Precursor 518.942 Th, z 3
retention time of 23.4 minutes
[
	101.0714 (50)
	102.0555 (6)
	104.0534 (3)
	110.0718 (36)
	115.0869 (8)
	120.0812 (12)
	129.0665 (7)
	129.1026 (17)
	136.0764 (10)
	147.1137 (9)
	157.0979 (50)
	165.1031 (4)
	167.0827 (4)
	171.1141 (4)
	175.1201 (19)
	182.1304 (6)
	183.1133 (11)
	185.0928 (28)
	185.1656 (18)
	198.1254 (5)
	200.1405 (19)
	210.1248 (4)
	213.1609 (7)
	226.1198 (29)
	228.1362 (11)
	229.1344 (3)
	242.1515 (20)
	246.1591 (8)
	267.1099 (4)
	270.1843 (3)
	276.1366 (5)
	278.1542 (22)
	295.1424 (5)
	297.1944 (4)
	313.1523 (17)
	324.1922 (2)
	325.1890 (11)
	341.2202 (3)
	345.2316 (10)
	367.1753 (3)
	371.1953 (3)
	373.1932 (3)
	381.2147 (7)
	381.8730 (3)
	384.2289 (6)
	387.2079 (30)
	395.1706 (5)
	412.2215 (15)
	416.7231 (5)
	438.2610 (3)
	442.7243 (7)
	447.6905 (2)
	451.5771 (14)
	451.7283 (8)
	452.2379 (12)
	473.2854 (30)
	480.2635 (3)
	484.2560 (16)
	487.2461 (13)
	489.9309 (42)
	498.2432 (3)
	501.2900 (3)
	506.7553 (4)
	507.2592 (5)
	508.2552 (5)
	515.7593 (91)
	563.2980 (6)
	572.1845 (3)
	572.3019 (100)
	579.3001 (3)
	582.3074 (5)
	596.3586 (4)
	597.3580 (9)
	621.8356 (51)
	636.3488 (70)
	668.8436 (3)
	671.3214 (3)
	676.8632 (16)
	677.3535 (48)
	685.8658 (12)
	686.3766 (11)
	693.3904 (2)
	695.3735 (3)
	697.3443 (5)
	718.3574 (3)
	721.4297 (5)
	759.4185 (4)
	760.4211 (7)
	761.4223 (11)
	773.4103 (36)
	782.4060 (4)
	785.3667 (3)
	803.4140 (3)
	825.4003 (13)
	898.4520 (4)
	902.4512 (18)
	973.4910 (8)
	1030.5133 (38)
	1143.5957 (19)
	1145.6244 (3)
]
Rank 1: SPQVLGAEHYQVAR
Probability correct: 0.99
Close rivals: -
Modifications: none
Formula: C68H107N21O21
Calculated monoisotopic mass: 1553.7950 Da
Cleavages seen: 12 of 13
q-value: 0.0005
Protein match: ATP synthase subunit beta (atpD, A0A8S0XAE2)
Protein positions: 349-362
Measured neutral mass: 1553.804 Da
Cleavage: one end was not made by the enzyme
Residues the ladder does not order: Q11-V12
Ion assignments:
101.0714 → immonium Q
102.0555 → immonium E
110.0718 → immonium H
129.0665 → int GA
136.0764 → immonium Y
157.0979 → a2
167.0827 → b2-H2O
171.1141 → int LG
175.1201 → y1
185.0928 → b2
185.1656 → int VL-CO
198.1254 → int PQ-CO
200.1405 → int QV-CO
213.1609 → int VL
226.1198 → int PQ
228.1362 → int QV
242.1515 → int LGA
246.1591 → y2
267.1099 → int EH
270.1843 → int VLG
295.1424 → b3-H2O
313.1523 → b3
325.1890 → int PQV
341.2202 → int QVL
371.1953 → int LGAE
384.2289 → a4
387.2079 → y6 2+
395.1706 → int GAEH
412.2215 → b4
442.7243 → y7-H2O 2+
451.7283 → y7 2+
473.2854 → y4
487.2461 → y8 2+
489.9309 → y13 3+
506.7553 → y9-H2O 2+
515.7593 → y9 2+
563.2980 → y10-H2O 2+
572.3019 → y10 2+
621.8356 → y11 2+
636.3488 → y5
676.8632 → y12-H2O 2+
677.3535 → y12-NH3 2+
685.8658 → y12 2+
773.4103 → y6
782.4060 → b8
902.4512 → y7
973.4910 → y8
1030.5133 → y9
1143.5957 → y10

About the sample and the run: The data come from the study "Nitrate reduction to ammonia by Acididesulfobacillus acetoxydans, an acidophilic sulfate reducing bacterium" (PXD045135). The biological source of the sample is Acididesulfobacillus acetoxydans. Recorded for this sample: strain: DSM 29876; material: cells; medium: anoxic basal medium with glycerol and yeast extract; time: mid-exponential phase; treatment: sulfate as electron acceptor (20 mM sulfate). The digesting enzyme was trypsin. Mass spectrometer: Orbitrap Exploris 480. Fragmentation method: HCD.